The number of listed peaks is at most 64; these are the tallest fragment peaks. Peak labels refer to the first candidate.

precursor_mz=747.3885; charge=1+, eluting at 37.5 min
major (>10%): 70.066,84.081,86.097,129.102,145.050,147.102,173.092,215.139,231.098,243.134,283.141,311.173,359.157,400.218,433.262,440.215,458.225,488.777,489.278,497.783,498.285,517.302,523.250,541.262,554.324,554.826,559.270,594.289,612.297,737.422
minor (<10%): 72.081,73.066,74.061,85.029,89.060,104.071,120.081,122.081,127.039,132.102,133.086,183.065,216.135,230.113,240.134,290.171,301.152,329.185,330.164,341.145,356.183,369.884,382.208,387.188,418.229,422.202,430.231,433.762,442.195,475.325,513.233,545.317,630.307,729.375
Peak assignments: 290.171: y3 +TAV, 418.229: y5 +GA, 517.302: y6 +V, 231.098: b2 +TE, 330.164: b3 +V, 387.188: b4 +G, 458.225: b5 +A, 559.270: b6 +T, 630.307: b7 +A, 400.218: y5-H2O, 440.215: b5-H2O, 541.262: b6-H2O, 612.297: b7-H2O, 74.061: a1, 430.231: a5, 729.375: prec-H2O, 230.113: internal GAT, 301.152: internal GATA, 329.185: internal VGAT, 72.081: immonium V
Ranking:
* TEVGATAV (prob. 99%)
PTMs: none
Chemical formula: C31H54N8O13
Theoretical neutral mass: 746.3810 Da
Error: +0.3 ppm
Share of listed intensity explained: 25%
Backbone bonds with an ion: 6 of 7
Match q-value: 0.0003
Taxon: Homo sapiens
Precursor neutral mass: 746.381 Da

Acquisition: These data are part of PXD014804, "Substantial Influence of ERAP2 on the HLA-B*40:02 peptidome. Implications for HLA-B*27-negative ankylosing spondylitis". The sample was obtained from Homo sapiens. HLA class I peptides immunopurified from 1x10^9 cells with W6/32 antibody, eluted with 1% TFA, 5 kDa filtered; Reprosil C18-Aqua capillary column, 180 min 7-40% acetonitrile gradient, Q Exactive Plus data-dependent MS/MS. Sample details: strain: HMy2.C1R transfected with HLA-B*40:02; material: B lymphoblastoid cells; extract: HLA class I-bound peptides (W6/32 immunoaffinity, acid elution). A protease was not used on the sample before the peptides were measured. Acquired with HCD fragmentation.